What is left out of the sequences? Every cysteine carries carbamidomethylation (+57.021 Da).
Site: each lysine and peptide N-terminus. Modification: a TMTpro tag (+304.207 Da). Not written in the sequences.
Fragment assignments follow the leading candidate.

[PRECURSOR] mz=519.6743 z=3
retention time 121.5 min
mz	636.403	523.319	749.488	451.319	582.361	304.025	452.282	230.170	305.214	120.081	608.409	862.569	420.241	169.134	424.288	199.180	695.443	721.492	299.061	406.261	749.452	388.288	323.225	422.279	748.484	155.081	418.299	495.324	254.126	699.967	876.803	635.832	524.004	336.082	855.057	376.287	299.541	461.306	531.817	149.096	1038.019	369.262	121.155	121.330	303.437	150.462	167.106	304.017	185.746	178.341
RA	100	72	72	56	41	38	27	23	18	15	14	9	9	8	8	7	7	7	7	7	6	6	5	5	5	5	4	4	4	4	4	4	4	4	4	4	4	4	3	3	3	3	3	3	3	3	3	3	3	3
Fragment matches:
- 451.319: y1
- 582.361: y2
- 695.443: y3
- 461.306: y5++
- 452.282: b1
- 523.319: b2
- 636.403: b3
- 749.488: b4
- 862.569: b5
- 424.288: a1
- 495.324: a2
- 608.409: a3
- 721.492: a4
- 120.081: Imm-F
- 305.214: cleaved tag
Possible peptides:
  FALLLLMK	0.99
Elemental formula: C63[13C]14H131N11[15N]4O15S | Intensity explained: 68% | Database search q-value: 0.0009 | Precursor neutral mass: 1556.001 Da | Stretches of unproven order: none

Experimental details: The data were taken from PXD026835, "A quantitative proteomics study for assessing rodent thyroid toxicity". The sample under study is from Rattus norvegicus. The sample: strain: Wistar (RjHan:WI), male; material: liver; fraction: 1. Proteolytic enzyme: trypsin. Mass spectrometer Q Exactive HF, fragmentation HCD.